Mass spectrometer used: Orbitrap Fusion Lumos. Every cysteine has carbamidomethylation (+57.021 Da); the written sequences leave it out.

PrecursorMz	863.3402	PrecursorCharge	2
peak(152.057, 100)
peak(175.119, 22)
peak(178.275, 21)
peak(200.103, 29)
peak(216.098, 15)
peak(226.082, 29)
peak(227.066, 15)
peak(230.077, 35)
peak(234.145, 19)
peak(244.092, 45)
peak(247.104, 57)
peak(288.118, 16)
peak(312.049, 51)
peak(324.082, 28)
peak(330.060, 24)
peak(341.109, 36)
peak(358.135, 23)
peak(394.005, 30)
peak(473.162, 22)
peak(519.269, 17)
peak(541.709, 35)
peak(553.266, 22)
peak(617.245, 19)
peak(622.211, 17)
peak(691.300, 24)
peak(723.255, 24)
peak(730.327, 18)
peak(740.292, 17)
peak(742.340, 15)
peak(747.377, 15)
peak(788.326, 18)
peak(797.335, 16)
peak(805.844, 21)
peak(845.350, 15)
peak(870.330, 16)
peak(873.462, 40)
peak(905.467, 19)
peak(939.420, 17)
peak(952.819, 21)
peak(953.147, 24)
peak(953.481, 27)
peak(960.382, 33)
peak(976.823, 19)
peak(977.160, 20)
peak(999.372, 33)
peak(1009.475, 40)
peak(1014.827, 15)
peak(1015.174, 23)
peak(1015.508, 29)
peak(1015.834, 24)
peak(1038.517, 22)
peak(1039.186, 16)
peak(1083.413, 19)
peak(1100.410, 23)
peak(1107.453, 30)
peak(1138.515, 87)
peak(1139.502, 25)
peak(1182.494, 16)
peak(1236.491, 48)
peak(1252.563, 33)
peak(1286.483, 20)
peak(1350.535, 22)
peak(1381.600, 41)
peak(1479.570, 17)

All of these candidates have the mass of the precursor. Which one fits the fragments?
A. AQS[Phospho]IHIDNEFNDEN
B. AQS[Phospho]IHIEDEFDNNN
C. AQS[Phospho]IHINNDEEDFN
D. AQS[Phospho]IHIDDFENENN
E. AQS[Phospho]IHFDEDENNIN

Candidate D, AQS[Phospho]IHIDDFENENN.

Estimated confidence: very high, 99%
Annotation: {"1138.515": "b10-98", "247.104": "y2", "1236.491": "b10", "1381.600": "b12-98", "1009.475": "b9-98", "230.077": "y2-17", "1252.563": "b11-98", "960.382": "b8", "1107.453": "b9", "200.103": "b2", "1139.502": "b10-98 isotope", "691.300": "b12-98^2", "358.135": "y3-18", "1350.535": "b11", "473.162": "y4-17", "617.245": "b5", "730.327": "b6", "519.269": "b5-98", "740.292": "b12^2", "1479.570": "b12", "845.350": "b7", "747.377": "b7-98"}